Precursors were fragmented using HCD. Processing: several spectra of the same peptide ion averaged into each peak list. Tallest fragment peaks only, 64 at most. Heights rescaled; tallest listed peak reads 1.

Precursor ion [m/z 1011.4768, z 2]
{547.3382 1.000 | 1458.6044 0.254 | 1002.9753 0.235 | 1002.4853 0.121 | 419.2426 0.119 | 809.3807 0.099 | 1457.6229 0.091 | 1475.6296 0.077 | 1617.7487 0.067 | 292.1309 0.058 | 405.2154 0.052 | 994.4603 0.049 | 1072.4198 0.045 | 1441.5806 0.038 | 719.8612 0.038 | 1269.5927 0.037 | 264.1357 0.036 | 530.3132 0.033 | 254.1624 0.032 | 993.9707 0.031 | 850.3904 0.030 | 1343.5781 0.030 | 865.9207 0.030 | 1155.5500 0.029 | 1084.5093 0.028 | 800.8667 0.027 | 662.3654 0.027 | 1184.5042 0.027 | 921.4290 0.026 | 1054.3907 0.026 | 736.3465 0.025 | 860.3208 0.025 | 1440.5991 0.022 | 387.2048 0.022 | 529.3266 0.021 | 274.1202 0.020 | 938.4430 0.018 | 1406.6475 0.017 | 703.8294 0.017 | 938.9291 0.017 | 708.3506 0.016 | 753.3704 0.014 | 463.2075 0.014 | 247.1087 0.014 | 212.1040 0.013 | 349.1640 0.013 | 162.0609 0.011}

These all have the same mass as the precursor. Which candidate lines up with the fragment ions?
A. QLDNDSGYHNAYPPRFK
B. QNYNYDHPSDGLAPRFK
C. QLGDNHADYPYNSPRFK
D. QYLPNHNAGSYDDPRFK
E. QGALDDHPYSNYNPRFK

Pick D, QYLPNHNAGSYDDPRFK. Number of matched b and y ions: 3 for A, 3 for B, 4 for C, 14 for D and 4 for E.

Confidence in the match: 99%
Ion assignments: {"547.3382": "y4", "1458.6044": "b13-NH3", "1002.9753": "prec-NH3^2", "1002.4853": "prec-H2O^2", "809.3807": "y14^2", "1457.6229": "b13-H2O", "1475.6296": "b13", "1617.7487": "y14", "292.1309": "b2", "405.2154": "b3", "1269.5927": "y11", "264.1357": "a2", "530.3132": "y4-NH3", "254.1624": "PR internal", "850.3904": "b7-NH3", "1343.5781": "b12-NH3", "865.9207": "y15^2", "1155.5500": "y10", "1084.5093": "y9", "800.8667": "y14-NH3^2", "662.3654": "y5", "921.4290": "b8-NH3", "736.3465": "b6-NH3", "387.2048": "b3-H2O", "529.3266": "y4-H2O", "274.1202": "b2-H2O", "1406.6475": "y12", "703.8294": "y12^2", "753.3704": "b6", "463.2075": "PNHN internal", "212.1040": "PN internal", "349.1640": "PNH internal"}